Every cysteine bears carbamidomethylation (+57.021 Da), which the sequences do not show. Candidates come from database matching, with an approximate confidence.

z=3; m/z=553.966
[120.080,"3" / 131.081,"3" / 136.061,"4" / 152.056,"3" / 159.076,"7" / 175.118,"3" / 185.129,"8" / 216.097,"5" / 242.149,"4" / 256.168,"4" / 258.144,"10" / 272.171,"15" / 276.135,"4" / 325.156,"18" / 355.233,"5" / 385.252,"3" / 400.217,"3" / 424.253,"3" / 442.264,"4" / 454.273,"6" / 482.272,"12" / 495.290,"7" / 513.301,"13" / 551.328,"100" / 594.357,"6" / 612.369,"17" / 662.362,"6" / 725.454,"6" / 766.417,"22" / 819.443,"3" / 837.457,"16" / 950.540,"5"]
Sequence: TGVLAAVLASQPS[+79.9663]IPR
Reliability: 0.99
Modified residues: phosphorylation on S13
Molecular formula: C70H123N20O24P
Theoretical neutral mass: 1658.8757 Da
Intensity explained: 88%
Cleavages seen: 10 of 15
Species: Homo sapiens
Neutral mass: 1658.876 Da
Residues whose order the peaks leave open: T1-G2, L4-A5, A9-Q11, P12-S13
Annotation:
* 551.328 = y5-H3PO4
* 766.417 = y7-H3PO4
* 325.156 = y5 2+
* 612.369 = b7
* 837.457 = y8-H3PO4
* 272.171 = y2
* 513.301 = b6
* 258.144 = b3
* 185.129 = int LA
* 495.290 = b6-H2O
* 159.076 = b2
* 594.357 = b7-H2O
* 725.454 = b8
* 454.273 = y4-H3PO4
* 216.097 = int SQ
* 950.540 = y9-H3PO4
* 355.233 = int VLAA
* 242.149 = int AAV
* 442.264 = b5
* 424.253 = b5-H2O
* 400.217 = int LASQ
* 385.252 = y3
* 175.118 = y1
* 131.081 = a2

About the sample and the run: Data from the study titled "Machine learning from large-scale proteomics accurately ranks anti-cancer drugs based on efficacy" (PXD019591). Origin (species): Homo sapiens. Conditions of this sample: material: cancer cell line. Proteolysis was carried out with trypsin. MS/MS acquired on Q Exactive Plus.